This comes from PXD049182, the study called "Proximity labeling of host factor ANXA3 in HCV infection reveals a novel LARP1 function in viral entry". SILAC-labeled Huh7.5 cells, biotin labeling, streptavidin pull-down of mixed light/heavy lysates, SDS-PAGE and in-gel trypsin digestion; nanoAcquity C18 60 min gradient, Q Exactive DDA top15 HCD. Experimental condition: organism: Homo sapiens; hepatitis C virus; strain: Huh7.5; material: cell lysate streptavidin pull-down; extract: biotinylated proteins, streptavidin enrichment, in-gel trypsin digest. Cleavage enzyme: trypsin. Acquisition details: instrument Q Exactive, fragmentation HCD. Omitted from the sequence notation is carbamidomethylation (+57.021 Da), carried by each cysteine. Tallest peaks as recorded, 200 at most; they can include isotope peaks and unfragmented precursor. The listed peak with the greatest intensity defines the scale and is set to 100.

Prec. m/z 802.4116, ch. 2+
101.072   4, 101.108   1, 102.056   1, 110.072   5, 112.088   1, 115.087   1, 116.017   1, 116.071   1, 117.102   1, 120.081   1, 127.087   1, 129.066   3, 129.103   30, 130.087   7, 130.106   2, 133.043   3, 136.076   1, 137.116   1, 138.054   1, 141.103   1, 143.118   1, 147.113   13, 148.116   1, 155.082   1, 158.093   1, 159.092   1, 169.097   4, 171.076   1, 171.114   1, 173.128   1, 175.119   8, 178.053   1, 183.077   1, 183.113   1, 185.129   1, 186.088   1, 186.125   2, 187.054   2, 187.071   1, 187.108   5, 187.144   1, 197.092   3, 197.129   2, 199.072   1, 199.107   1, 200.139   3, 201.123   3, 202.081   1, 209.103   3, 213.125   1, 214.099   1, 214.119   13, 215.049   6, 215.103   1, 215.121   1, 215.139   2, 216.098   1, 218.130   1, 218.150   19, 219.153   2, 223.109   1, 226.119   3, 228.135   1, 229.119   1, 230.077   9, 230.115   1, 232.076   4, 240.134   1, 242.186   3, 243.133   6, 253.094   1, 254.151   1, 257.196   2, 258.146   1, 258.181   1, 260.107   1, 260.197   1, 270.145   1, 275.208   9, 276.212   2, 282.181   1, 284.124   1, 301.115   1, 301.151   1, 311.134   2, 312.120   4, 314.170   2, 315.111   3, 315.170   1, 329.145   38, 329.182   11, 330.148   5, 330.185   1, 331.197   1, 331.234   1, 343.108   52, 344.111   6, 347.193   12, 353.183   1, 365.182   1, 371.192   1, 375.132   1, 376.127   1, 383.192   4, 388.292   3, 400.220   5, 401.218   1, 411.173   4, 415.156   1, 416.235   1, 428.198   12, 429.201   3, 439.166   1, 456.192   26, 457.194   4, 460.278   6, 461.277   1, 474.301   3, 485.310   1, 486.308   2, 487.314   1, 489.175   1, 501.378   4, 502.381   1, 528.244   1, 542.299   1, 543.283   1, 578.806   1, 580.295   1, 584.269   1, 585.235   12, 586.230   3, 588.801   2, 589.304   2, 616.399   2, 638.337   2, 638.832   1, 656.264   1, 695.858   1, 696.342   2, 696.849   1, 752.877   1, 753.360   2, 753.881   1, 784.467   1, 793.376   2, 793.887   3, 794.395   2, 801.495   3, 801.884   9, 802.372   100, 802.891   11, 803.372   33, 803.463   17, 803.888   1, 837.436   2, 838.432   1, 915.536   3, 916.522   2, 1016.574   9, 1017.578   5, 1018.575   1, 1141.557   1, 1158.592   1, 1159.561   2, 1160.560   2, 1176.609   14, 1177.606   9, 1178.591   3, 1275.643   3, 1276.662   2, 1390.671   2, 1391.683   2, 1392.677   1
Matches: {"VNDVCTNGQDLIKK": 0.99}
Molecular formula: C66H114N20O24S | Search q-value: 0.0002 | Protein: Spectrin alpha chain, non-erythrocytic 1 (SPTAN1, Q13813) | Position in protein: 1926-1939 | Measured neutral mass: 1602.809 Da | Stretches of unproven order: N7-Q9
Peak assignments: [(329.15, "b3"), (129.10, "y1-H2O"), (1176.61, "y10"), (147.11, "y1"), (214.12, "b2"), (1016.57, "y9"), (1177.61, "y10 13C"), (275.21, "y2"), (130.09, "y1-NH3"), (1017.58, "y9 13C"), (330.15, "b3 13C"), (312.12, "b3-NH3"), (101.07, "immonium Q"), (501.38, "y4"), (133.04, "immonium C(cam)"), (197.09, "b2-NH3"), (915.54, "y8"), (388.29, "y3"), (793.89, "prec-NH3++"), (1159.56, "y10-NH3"), (588.80, "y10++"), (589.30, "y10++ 13C"), (616.40, "y5"), (638.34, "y11++"), (257.20, "y2-H2O"), (1160.56, "y10-NH3 13C"), (311.13, "b3-H2O"), (276.21, "y2 13C"), (794.40, "prec-NH3++ 13C"), (130.11, "y1-H2O 13C"), (186.13, "a2"), (695.86, "y12++"), (752.88, "y13++"), (375.13, "DVC internal"), (1018.58, "y9 13C2"), (301.15, "a3"), (215.12, "b2 13C"), (1158.59, "y10-H2O"), (580.30, "y10-NH3++"), (101.11, "immonium K"), (258.18, "y2-NH3"), (502.38, "y4 13C"), (148.12, "y1 13C"), (784.47, "y7-NH3"), (415.16, "NGQD internal"), (301.12, "GQD internal"), (489.18, "NDVC internal"), (376.13, "CTN internal")]